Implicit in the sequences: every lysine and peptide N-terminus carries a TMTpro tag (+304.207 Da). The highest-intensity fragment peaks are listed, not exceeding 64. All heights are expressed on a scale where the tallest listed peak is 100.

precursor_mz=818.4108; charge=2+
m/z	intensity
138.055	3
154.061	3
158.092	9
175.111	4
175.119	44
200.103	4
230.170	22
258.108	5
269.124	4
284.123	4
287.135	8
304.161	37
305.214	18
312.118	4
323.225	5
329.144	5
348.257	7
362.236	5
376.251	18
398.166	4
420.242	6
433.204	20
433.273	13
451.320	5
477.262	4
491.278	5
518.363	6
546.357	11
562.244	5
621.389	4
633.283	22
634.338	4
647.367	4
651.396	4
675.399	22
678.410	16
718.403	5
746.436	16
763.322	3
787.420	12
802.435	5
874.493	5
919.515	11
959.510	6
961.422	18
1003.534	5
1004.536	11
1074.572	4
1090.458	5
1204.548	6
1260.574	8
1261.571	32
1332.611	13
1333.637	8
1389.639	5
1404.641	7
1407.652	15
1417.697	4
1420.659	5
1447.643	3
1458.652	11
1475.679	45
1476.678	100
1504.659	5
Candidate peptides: {"AGLEAQEAEEER": "confident, 99%"}
Mass error: -0.1 ppm; Share of listed intensity explained: 42%; Cleavages seen: 11 of 11; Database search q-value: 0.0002; From protein: Nesprin-2 (Syne2, Q6ZWQ0); Residues: 3336-3347; Observed mass: 1634.807 Da; Residues the ladder does not order: none
Fragment ions:
175.119,y1
304.161,y2
433.204,y3
562.244,y4
633.283,y5
961.422,y8
1090.458,y9
1260.574,y11
376.251,b1
433.273,b2
546.357,b3
675.399,b4
746.436,b5
874.493,b6
1003.534,b7
1074.572,b8
158.092,y1-NH3
287.135,y2-NH3
348.257,a1
518.363,a3
329.144,int(EAQ)
305.214,intact tag

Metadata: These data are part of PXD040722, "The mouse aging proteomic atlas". The sample under study is from Mus musculus. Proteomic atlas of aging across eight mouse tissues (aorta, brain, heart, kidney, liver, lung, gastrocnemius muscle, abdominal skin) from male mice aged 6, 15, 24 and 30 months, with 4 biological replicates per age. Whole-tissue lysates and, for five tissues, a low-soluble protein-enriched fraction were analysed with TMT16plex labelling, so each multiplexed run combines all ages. Experimental condition: strain: C57BL/6J; genotype: wild type; mixed in run: ages 6, 15, 24 and 30 months. The digestion used trypsin. Mass spectrometer used: Orbitrap Fusion Lumos.